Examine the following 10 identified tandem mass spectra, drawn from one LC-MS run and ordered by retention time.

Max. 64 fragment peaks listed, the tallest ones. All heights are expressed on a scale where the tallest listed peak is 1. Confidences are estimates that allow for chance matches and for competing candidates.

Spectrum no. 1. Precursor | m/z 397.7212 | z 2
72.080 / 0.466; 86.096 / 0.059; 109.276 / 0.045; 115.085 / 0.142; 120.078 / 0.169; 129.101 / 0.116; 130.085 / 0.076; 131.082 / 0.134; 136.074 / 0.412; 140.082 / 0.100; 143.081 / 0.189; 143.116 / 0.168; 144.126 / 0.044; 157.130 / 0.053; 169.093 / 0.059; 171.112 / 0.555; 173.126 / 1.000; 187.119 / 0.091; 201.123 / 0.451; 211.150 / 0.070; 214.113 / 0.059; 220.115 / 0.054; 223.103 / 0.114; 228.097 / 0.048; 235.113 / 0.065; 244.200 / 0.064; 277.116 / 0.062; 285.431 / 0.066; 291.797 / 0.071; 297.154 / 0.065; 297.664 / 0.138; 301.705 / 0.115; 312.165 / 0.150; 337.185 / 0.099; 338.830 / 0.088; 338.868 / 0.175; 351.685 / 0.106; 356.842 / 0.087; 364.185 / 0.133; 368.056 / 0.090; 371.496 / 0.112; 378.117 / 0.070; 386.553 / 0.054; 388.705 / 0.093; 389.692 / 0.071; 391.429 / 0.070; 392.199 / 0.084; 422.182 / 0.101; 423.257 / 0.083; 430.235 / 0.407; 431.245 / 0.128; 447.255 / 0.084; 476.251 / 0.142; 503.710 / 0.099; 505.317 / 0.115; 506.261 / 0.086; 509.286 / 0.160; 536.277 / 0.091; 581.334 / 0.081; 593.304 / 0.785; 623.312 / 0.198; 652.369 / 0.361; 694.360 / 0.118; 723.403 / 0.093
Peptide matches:
1. AAASAYLK - very likely, 90%
Order not shown by the fragments: S4-A5, Y6-K8
Ion assignments:
86.096: L/I immonium
115.085: a2
129.101: y1-18
130.085: y1-17
136.074: Y immonium
143.081: b2
423.257: y3
581.334: y5
652.369: y6
723.403: y7

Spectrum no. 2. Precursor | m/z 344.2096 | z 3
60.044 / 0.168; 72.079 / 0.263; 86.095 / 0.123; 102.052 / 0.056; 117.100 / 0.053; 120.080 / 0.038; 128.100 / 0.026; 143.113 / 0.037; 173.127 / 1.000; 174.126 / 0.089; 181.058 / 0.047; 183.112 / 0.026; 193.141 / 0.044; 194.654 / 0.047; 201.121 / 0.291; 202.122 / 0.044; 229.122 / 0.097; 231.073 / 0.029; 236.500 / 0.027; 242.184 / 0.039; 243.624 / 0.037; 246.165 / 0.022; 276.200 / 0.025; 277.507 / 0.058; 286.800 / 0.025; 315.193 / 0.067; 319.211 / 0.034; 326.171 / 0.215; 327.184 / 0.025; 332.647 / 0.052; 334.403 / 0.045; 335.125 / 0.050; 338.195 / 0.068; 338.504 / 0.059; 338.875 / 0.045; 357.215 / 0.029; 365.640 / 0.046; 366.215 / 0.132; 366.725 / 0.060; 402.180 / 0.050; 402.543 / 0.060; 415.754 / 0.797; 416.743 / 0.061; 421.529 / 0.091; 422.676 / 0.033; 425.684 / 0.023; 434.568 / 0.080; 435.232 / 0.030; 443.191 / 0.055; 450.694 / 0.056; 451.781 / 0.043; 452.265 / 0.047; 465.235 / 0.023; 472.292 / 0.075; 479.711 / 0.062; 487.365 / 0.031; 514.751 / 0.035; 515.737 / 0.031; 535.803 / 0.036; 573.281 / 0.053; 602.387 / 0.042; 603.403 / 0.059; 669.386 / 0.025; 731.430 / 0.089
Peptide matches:
1. SLVEDVLKK - very likely, 95%
Order not shown by the fragments: V6-K9
Ion assignments:
60.044: a1
72.079: V immonium
86.095: L/I immonium
173.127: a2
183.112: b2-18
201.121: b2
242.184: internal LK
357.215: y6-18^2
366.215: y6^2
415.754: y7^2
472.292: y8^2
487.365: y4
602.387: y5
731.430: y6

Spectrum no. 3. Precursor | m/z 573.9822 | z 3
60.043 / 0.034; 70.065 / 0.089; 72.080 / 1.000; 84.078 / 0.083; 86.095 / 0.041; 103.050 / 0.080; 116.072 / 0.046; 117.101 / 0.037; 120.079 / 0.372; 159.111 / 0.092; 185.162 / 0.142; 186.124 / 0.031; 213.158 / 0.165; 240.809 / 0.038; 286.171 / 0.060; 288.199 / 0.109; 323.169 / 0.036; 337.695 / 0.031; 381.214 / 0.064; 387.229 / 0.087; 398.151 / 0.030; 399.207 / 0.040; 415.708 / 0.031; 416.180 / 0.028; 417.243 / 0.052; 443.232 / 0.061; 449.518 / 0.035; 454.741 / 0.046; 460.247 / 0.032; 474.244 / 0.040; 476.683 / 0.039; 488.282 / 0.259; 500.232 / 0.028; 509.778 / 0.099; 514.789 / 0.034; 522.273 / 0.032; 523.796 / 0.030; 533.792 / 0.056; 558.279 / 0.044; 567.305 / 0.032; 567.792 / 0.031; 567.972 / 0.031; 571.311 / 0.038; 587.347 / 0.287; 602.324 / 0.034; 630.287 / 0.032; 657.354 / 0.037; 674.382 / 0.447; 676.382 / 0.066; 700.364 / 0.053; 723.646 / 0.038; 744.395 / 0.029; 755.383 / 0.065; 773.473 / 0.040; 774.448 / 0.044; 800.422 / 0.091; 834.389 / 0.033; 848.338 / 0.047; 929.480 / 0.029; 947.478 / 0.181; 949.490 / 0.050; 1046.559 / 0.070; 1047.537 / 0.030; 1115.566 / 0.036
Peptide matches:
1. VLDKDATGFVSVAELR - near certain, 99%
Order not shown by the fragments: V1-L2, D3-D5, A6-G8, L15-R16
Ion assignments:
60.043: S immonium
72.080: V immonium
86.095: L/I immonium
120.079: F immonium
185.162: a2
213.158: b2
288.199: y2
337.695: y6^2
387.229: y7^2
417.243: y3
474.244: b9^2
488.282: y4
567.305: b11^2
567.972: prec-18^3
571.311: b5
587.347: y5
657.354: y6-17
674.382: y6
800.422: b8
929.480: b9-18
947.478: b9
1046.559: b10
1115.566: b11-18

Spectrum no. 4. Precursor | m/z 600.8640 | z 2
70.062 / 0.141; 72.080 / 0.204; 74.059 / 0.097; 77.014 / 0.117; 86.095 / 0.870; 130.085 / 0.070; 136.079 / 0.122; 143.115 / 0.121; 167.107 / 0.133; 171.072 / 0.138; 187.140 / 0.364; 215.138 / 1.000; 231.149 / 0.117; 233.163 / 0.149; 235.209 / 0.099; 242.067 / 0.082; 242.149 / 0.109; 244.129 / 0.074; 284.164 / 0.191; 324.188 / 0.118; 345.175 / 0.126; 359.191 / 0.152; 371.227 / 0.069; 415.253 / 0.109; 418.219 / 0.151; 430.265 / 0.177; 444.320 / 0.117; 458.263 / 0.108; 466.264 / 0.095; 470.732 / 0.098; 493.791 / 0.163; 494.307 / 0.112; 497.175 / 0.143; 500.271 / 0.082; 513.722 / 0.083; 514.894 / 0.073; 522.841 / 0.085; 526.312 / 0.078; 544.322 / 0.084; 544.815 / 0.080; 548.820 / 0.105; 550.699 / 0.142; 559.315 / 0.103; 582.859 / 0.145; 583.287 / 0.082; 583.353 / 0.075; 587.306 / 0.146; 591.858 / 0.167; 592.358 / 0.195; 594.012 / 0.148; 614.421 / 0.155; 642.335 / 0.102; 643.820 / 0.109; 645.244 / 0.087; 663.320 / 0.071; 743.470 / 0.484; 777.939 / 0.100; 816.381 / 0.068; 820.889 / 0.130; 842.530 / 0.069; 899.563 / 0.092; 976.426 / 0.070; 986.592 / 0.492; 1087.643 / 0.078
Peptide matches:
1. LTSGVEGLALLK - near certain, 99%
Order not shown by the fragments: G7-L8, A9-K12
Ion assignments:
72.080: V immonium
74.059: T immonium
86.095: L/I immonium
130.085: y1-17
215.138: b2
242.149: internal GLA
244.129: internal SGV
284.164: b3-18
359.191: b4
430.265: a5
444.320: y4
458.263: b5
493.791: y10^2
544.322: y11^2
559.315: a6
587.306: b6
591.858: prec-18^2
592.358: prec-17^2
614.421: y6
743.470: y7
842.530: y8
899.563: y9
986.592: y10
1087.643: y11

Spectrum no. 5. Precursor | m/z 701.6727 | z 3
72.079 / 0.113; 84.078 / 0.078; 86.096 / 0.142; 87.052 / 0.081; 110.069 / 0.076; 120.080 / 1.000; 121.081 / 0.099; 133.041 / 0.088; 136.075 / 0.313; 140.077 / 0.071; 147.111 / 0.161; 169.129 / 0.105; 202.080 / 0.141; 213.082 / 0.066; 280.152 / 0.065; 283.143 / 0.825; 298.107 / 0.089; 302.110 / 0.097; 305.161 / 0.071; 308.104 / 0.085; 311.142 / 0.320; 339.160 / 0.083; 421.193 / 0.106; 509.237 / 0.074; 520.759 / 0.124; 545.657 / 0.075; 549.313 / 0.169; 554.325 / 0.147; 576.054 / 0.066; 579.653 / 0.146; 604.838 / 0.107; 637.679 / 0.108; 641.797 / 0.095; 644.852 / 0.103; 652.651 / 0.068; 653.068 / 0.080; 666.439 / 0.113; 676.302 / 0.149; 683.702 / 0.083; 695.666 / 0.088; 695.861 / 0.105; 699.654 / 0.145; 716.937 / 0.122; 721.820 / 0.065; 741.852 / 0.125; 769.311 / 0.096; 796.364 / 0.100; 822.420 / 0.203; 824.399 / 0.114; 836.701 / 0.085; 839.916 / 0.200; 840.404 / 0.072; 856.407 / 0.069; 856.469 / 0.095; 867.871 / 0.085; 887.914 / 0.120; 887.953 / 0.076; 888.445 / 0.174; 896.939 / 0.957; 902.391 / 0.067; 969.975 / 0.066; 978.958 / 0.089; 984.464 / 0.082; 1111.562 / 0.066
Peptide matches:
1. FYNSEIHTAAFC[+57.0215]LPSFAK - very likely, 90%
Order not shown by the fragments: S4-T8, A10-F11, C12-L13, P14-A17
Ion assignments:
86.096: L/I immonium
110.069: H immonium
120.080: F immonium
136.075: Y immonium
147.111: y1
283.143: a2
311.142: b2
421.193: internal FC[+57.0215]L
520.759: y9^2
549.313: y5
652.651: y17^3
695.666: prec-18^3
822.420: y7
839.916: y15^2
896.939: y16^2
969.975: y17-17^2
978.958: b17^2
1111.562: y10

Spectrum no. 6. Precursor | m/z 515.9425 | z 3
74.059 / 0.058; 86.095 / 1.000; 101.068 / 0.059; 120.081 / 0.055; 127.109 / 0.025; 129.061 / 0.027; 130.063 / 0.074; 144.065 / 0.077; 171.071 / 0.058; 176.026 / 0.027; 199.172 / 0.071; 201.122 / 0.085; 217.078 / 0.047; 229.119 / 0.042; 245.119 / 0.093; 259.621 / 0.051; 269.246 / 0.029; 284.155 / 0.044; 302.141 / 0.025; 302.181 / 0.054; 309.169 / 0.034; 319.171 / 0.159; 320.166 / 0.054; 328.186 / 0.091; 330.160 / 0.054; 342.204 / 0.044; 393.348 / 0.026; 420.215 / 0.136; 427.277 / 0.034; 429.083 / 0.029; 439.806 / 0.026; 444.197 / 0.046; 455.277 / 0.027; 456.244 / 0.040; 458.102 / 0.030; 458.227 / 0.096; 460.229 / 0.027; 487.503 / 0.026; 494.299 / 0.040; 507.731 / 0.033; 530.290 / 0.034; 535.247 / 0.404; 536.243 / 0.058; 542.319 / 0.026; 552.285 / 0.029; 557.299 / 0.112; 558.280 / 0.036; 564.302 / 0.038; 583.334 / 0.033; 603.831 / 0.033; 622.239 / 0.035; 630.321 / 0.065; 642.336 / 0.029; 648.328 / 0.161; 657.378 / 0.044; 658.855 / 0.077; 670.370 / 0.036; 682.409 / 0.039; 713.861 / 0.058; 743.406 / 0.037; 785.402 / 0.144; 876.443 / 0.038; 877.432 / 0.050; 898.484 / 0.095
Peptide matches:
1. TDIQVLDLLDTGSR - near certain, 99%
Order not shown by the fragments: T1-D2, G12-R14
Ion assignments:
74.059: a1
86.095: L/I immonium
201.122: internal DI-28
217.078: b2
229.119: internal DI
302.141: y3-17
319.171: y3
328.186: internal VLD
330.160: b3
342.204: internal LDL
420.215: y4
456.244: internal DIQV
458.227: b4
535.247: y5
557.299: b5
630.321: y6-18
648.328: y6
670.370: b6
743.406: y7-18
785.402: b7
876.443: y8
898.484: b8

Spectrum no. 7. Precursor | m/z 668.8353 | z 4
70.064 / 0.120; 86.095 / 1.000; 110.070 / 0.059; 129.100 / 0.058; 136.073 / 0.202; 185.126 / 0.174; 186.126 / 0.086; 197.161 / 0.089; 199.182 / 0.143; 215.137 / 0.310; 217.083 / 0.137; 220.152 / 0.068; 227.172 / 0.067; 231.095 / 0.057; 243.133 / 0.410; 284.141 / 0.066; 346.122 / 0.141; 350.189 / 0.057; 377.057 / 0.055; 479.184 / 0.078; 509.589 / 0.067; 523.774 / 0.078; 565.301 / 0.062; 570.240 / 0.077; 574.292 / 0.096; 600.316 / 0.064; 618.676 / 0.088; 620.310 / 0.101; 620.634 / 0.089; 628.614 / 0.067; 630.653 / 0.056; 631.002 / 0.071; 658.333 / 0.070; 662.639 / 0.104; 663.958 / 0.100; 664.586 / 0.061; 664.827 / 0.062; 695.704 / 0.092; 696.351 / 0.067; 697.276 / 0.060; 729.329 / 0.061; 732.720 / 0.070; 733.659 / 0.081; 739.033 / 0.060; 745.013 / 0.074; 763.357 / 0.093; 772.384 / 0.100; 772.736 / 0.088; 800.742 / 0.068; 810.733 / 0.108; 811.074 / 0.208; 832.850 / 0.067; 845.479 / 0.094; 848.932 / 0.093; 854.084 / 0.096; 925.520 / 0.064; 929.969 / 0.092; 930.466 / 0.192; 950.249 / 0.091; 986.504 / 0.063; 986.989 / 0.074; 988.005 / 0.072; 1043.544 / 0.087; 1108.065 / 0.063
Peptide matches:
1. LEDTELIYGILVDKDMSHPQMPK - very likely, 90%
Order not shown by the fragments: L1-E2, T4-E5, Y8-H18, P19-K23
Ion assignments:
70.064: P immonium
86.095: L/I immonium
110.070: H immonium
129.100: y1-18
136.073: Y immonium
215.137: a2
217.083: internal DT
231.095: internal TE
243.133: b2
346.122: internal EDT
570.240: b5-18
600.316: y5
620.310: y16^3
664.586: prec-17^4
695.704: y18^3
772.384: y20^3
810.733: y21^3
811.074: y21^3 M+1
929.969: y16^2
930.466: y16^2 M+1
986.504: y17^2

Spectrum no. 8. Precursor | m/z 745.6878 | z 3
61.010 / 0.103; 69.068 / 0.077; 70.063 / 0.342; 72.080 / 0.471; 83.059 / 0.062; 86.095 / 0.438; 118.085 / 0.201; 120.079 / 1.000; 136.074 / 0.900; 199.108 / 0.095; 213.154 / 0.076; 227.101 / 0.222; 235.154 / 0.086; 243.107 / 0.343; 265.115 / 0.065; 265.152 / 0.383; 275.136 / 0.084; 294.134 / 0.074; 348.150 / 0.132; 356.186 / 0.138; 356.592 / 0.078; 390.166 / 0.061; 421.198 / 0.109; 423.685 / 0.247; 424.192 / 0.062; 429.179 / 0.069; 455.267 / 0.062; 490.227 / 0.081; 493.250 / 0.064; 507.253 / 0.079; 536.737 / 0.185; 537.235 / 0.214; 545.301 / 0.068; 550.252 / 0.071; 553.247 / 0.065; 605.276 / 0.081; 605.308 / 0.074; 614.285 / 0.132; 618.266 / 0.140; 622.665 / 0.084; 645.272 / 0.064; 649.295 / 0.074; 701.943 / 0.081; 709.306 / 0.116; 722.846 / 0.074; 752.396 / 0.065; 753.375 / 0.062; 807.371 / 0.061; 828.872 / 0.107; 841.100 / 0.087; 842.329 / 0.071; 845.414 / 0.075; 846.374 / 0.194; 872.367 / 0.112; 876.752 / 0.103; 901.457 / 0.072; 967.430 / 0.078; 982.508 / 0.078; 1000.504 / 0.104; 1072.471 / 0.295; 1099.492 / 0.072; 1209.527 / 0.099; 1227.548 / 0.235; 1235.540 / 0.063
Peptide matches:
1. INNLEVSMVYPEPWC[+57.0215]MPR - very likely, 90%
Order not shown by the fragments: I1-L4, E5-M8, P11-E12, P13-R18
Ion assignments:
70.063: P immonium
72.080: V immonium
86.095: L/I immonium
136.074: Y immonium
390.166: internal YPE
423.685: y6^2
455.267: b4
536.737: y8^2
537.235: y8^2 M+1
618.266: y9^2
752.396: b7-18
753.375: b7-17
846.374: y6
901.457: b8
982.508: b9-18
1000.504: b9
1072.471: y8
1235.540: y9

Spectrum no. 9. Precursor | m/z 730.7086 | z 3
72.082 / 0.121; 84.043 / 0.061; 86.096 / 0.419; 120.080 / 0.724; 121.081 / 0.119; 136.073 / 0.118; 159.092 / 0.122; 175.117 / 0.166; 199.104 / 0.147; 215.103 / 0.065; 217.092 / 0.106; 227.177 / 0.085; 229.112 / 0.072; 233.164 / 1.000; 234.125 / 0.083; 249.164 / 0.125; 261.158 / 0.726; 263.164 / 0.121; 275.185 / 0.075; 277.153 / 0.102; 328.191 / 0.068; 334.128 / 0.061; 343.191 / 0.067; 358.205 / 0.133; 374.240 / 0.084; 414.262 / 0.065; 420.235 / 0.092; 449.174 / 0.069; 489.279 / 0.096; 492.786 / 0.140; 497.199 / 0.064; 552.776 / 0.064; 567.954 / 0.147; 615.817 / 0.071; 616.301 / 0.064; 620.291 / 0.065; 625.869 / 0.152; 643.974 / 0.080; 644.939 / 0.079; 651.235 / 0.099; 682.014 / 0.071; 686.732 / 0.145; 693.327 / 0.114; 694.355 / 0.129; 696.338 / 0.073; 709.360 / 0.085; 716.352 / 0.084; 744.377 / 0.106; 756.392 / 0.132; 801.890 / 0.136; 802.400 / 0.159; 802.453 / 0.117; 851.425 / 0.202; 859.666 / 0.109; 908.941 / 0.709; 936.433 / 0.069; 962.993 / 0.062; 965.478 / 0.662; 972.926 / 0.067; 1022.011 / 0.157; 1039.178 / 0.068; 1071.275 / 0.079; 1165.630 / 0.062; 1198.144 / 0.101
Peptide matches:
1. FLIDVDAWMDLRPAGLSDR - near certain, 99%
Order not shown by the fragments: A7-W8, M9-D10, L11-D18
Ion assignments:
72.082: V immonium
86.096: L/I immonium
120.080: F immonium
159.092: W immonium
175.117: y1
215.103: internal DV
227.177: internal LI
233.164: a2
261.158: b2
374.240: b3
489.279: b4
492.786: y9^2
615.817: y11^2
744.377: y13^2
756.392: b7-18
801.890: y14^2
851.425: y15^2
908.941: y16^2
965.478: y17^2
1022.011: y18^2

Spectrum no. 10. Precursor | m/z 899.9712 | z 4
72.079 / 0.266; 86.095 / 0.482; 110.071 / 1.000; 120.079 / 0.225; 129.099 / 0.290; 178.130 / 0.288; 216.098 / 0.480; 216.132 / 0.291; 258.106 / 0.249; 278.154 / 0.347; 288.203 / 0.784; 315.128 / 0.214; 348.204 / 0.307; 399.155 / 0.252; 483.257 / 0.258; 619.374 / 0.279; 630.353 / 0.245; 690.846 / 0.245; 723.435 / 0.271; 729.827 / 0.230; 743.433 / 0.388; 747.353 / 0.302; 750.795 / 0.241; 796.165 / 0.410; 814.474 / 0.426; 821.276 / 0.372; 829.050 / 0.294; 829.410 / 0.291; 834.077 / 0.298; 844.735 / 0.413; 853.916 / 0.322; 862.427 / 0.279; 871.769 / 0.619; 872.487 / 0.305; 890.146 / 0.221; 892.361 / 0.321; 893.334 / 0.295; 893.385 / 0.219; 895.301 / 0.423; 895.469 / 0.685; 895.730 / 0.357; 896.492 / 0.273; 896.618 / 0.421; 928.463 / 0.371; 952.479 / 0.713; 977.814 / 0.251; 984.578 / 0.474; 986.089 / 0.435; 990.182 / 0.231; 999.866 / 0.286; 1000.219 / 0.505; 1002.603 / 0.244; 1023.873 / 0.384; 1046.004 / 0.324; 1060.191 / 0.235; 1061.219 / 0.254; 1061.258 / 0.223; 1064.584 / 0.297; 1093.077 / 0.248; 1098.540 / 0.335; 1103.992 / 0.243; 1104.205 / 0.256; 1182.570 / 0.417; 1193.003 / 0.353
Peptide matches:
1. TNEAIATAHELAMSAGHAQFTPLHLAVALINDLR - very likely, 90%
Order not shown by the fragments: T1-N2, E3-A4, I5-A6, T7-H24, A26-V27, I30-D32, L33-R34
Ion assignments:
72.079: V immonium
86.095: L/I immonium
110.071: H immonium
120.079: F immonium
216.098: b2
288.203: y2
315.128: internal NEA
348.204: internal PLH
399.155: b4-17
630.353: y5
743.433: y6
747.353: b15-18^2
814.474: y7
834.077: b24^3
871.769: b25^3
895.469: prec-18^4
895.730: prec-17^4
928.463: b27^3
984.578: y9
999.866: y28^3
1061.219: y30^3

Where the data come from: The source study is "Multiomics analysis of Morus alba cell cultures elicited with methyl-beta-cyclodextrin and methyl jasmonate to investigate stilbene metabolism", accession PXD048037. The analysed material came from Morus alba. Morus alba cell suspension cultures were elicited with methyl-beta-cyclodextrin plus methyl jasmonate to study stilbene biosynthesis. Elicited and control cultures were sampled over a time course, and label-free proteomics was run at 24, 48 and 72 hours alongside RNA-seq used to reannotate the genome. Lyophilized cells washed, phenol protein extraction, methanol/ammonium acetate precipitation, trypsin digestion, C18 cleanup; Agilent 1290 UHPLC with AdvanceBio Peptide mapping column, 3-40% ACN gradient, 6550 iFunnel Q-TOF, Auto MS/MS top 20, label-free. Experimental condition: material: suspension culture cells; extract: total protein, phenol extraction, tryptic digest; time: 72 h. Digestion of the proteins employed trypsin. Note that the data were acquired on 6550 iFunnel Q-TOF LC/MS with CID fragmentation.